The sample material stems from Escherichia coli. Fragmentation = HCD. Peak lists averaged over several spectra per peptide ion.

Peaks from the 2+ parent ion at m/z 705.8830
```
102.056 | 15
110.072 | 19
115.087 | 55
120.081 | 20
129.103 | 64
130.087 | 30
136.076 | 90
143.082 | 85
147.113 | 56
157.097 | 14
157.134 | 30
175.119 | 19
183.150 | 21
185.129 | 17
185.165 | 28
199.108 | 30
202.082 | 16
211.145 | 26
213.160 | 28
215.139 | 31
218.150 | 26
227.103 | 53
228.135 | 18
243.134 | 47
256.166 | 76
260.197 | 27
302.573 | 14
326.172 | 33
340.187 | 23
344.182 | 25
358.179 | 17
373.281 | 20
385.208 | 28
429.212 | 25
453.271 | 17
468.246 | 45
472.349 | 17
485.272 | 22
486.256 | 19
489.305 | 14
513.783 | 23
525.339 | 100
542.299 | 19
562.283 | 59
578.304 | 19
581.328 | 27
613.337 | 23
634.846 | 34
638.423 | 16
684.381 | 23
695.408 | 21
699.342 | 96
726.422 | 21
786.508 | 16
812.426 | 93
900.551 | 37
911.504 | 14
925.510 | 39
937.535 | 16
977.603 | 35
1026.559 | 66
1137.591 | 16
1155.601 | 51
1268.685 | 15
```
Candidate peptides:
  [+43.0058]-VLETILHSEQAK 99%
Modifications: carbamylation on the N-terminus
Formula: C61H103N17O21
Matched intensity: 56%
Source protein: Selenide, water dikinase (selD, P16456)
Protein positions: 25-36
Peaks accounted for: {"699.342": "y6", "812.426": "y7", "143.082": "b1", "256.166": "b2", "1026.559": "y9", "129.103": "y1-H2O", "562.283": "y5", "147.113": "y1", "115.087": "a1", "1155.601": "y10", "243.134": "LE internal", "468.246": "b4-H2O", "925.510": "y8", "634.846": "y11^2", "326.172": "LET-H2O internal", "215.139": "TI internal", "130.087": "y1-NH3", "385.208": "b3", "581.328": "b5-H2O", "218.150": "y2", "344.182": "LET internal", "513.783": "y9^2", "486.256": "b4", "110.072": "immonium H", "578.304": "y10^2", "1137.591": "y10-H2O", "102.056": "immonium E", "1268.685": "y11"}